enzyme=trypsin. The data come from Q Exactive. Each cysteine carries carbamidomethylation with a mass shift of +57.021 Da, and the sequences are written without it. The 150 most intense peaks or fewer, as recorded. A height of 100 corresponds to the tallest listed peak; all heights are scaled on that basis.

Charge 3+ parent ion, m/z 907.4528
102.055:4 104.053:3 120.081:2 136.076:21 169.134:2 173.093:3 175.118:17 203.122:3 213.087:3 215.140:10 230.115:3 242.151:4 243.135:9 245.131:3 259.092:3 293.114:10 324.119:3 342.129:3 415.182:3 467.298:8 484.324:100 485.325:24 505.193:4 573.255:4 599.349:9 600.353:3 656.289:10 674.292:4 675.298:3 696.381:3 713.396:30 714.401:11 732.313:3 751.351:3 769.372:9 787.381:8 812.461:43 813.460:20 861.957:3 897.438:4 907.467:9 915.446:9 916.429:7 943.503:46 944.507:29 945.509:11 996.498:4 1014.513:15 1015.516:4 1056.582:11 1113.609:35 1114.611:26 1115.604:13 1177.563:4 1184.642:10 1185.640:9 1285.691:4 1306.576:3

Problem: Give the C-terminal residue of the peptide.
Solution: R = arginine.

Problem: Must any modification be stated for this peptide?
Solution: None to report.

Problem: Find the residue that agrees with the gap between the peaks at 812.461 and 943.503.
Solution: gap=131.042; residue=methionine (M); residue mass=131.040

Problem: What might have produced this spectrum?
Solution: {"LEGDSATIQVYEETAGLMVNDPVLR": 0.99}

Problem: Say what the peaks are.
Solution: 175.118 [y1] | 484.324 [y4] | 599.349 [y5] | 713.396 [y6] | 812.461 [y7] | 943.503 [y8] | 1056.582 [y9] | 1113.609 [y10] | 1184.642 [y11] | 1285.691 [y12] | 243.135 [b2] | 415.182 [b4] | 573.255 [b6] | 674.292 [b7] | 787.381 [b8] | 915.446 [b9] | 1014.513 [b10] | 1177.563 [b11] | 467.298 [y4-17] | 656.289 [b7-18] | 769.372 [b8-18] | 897.438 [b9-18] | 996.498 [b10-18] | 215.140 [a2] | 173.093 [int. AT] | 213.087 [int. DP] | 230.115 [int. TAG] | 242.151 [int. IQ] | 245.131 [int. LM] | 259.092 [int. EE] | 293.114 [int. YE] | 102.055 [imm(E)] | 104.053 [imm(M)] | 136.076 [imm(Y)] | 485.325 [y4 M+1] | 600.353 [y5 M+1] | 675.298 [b7 M+1] | 714.401 [y6 M+1] | 813.460 [y7 M+1] | 944.507 [y8 M+1] | 945.509 [y8 M+2] | 1015.516 [b10 M+1] | 1114.611 [y10 M+1] | 1185.640 [y11 M+1]

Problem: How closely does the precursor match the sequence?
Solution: The theoretical value, m/z 907.4531, yields a relative error of -0.3 ppm.

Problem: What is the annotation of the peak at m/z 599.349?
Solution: Peak m/z 599.349 -> y5: the last 5 residues (DPVLR), charge 1+.